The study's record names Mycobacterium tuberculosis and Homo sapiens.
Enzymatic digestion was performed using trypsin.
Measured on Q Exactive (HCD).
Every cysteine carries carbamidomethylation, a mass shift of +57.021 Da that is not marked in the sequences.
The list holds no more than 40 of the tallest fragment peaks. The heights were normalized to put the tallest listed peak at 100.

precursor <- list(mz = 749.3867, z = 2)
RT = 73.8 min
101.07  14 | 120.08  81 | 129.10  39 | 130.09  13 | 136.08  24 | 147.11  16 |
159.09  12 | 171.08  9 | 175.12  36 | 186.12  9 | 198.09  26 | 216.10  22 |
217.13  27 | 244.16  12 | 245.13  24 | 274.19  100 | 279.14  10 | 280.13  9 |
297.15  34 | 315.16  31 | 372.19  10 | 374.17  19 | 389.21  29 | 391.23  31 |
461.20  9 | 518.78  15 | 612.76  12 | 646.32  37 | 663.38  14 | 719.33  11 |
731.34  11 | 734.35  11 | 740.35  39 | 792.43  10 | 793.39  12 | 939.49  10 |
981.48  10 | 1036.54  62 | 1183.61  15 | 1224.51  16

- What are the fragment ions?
  147.11 y1 +K, 391.23 y3 +PF, 663.38 y6 +SGK, 939.49 y8 +FE, 1036.54 y9 +P, 518.78 y9^2, 1183.61 y10 +F, 216.10 b2 +QS, 315.16 b3 +V, 129.10 y1-18, 130.09 y1-17, 198.09 b2-18, 297.15 b3-18, 101.07 a1, 186.12 internal GK, 217.13 internal FP-28, 245.13 internal FP, 374.17 internal PFE, 461.20 internal PFES, 646.32 internal PFESGK, 120.08 imm F

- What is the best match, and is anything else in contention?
  1. QSVFPFESGKPFK	firm, 99%

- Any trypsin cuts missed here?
  None.

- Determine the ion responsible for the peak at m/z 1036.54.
  The ion y9 gives the peak at m/z 1036.54; it corresponds to the last 9 residues (PFESGKPFK), charge 1+.

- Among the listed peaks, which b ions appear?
  b2 and b3.